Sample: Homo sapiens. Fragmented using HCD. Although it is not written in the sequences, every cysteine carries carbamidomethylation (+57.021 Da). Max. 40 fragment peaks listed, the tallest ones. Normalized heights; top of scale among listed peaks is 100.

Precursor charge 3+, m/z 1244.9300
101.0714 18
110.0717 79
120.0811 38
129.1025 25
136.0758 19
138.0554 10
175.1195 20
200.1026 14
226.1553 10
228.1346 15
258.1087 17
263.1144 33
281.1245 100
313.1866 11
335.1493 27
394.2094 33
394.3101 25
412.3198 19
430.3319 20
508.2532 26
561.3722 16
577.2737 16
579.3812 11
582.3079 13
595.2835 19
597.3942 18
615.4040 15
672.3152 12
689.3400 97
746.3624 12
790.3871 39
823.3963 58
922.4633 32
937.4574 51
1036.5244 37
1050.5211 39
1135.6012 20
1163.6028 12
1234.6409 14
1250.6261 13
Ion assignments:
mz,ion
281.1245,b(2)
689.3400,y(5)
110.0717,imm(H)
823.3963,b(7)
937.4574,y(7)
1050.5211,b(9)
790.3871,y(6)
120.0811,imm(F)
1036.5244,y(8)
394.2094,b(3)
263.1144,b(2)-H2O
922.4633,b(8)
335.1493,y(2)
508.2532,b(4)
1135.6012,y(9)
175.1195,y(1)
595.2835,b(5)
101.0714,imm(Q)
258.1087,int. QE
577.2737,b(5)-H2O
228.1346,int. LN
1234.6409,b(11)
200.1026,int. AQ
1250.6261,y(10)
582.3079,b(10)(2+)
1163.6028,b(10)
672.3152,y(5)-NH3
313.1866,int. QLA
226.1553,int. PK
First choice: (ac)-THLNSLDVQLAQELGDFTDDDLDVVFTPKECR
P(correct): 99%
Could also be: none
Mods: acetylation on the N-terminus | Chemical formula: C161H250N42O58S | Theoretical neutral mass: 3731.7625 Da | Cleavages seen: 17 of 31 | From protein: Dedicator of cytokinesis protein 8 (DOCK8, Q8NF50) | Species: Homo sapiens | Measured neutral mass: 3731.768 Da | Residues whose order the peaks leave open: T1-H2, L6-D7, Q12-L22, P28-E30